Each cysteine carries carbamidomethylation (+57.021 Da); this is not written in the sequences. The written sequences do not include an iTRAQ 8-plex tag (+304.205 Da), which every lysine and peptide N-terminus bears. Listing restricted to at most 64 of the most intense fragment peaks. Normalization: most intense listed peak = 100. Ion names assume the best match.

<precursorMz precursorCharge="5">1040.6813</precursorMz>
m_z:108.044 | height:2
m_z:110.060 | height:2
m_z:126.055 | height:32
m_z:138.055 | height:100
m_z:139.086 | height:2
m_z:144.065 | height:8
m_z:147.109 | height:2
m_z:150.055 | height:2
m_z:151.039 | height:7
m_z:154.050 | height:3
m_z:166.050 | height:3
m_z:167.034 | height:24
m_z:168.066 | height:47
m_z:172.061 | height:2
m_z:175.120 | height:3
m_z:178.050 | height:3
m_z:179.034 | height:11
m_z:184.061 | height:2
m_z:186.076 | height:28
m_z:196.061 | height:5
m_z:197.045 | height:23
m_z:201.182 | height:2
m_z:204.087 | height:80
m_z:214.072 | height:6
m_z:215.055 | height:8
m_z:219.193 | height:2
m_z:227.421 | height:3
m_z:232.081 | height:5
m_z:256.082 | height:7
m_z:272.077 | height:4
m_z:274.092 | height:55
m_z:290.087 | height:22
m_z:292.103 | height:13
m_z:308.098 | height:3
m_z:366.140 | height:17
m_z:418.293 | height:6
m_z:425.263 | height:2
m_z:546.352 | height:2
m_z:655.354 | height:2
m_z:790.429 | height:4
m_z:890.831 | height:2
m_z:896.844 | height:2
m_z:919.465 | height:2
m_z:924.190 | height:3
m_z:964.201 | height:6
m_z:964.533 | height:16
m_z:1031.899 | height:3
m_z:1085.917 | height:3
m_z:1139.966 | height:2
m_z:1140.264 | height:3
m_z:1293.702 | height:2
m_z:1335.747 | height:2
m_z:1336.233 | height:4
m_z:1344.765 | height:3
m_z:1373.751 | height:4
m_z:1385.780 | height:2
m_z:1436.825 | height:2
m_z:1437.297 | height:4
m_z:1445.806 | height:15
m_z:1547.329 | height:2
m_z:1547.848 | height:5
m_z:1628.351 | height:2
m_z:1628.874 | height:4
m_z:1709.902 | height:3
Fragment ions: 175.120 is y1 +R | 425.263 is y3 +HI | 655.354 is y5 +TE | 418.293 is b1 +I | 546.352 is b2 +Q | 790.429 is b4 +ED | 919.465 is b5 +E | 1373.751 is b9 | 138.055 is HexNAc fragment | 144.065 is HexNAc fragment | 168.066 is HexNAc-2H2O | 186.076 is HexNAc-H2O | 204.087 is HexNAc | 274.092 is NeuAc-H2O | 290.087 is NeuGc-H2O | 292.103 is NeuAc | 308.098 is NeuGc | 366.140 is HexHexNAc | 964.201 is Y1³⁺ | 1031.899 is Y2³⁺ | 1085.917 is Y3³⁺ | 1445.806 is Y1²⁺ | 964.533 is Y1³⁺ 13C
Shortlist:
1. IQEDEILLDKN(HexNAc4Hex5NeuAc2NeuGc1)ITEHIR	90%
Modified residues: an N-glycan of composition HexNAc4Hex5NeuAc2NeuGc1 on N11
Molecular formula: C199[13C]14H352N38[15N]2O107
Calculated monoisotopic mass: 5198.3743 Da
Mass error: -0.8 ppm
Protein match: Lipid-binding serum glycoprotein N-terminal domain-containing protein (A0A8C2P7J3)
Protein positions: 33-49
Observed mass: 5198.370 Da
Residues the ladder does not order: E3-D4, I6-D9, K10-I12, T13-E14, H15-I16

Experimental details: The material is from Capra hircus. The sample: strain: Anhui white goat; material: ovary; itraq mix: prepubertal and pubertal ovaries. Enzyme: trypsin. Spectra were acquired on Q Exactive HF.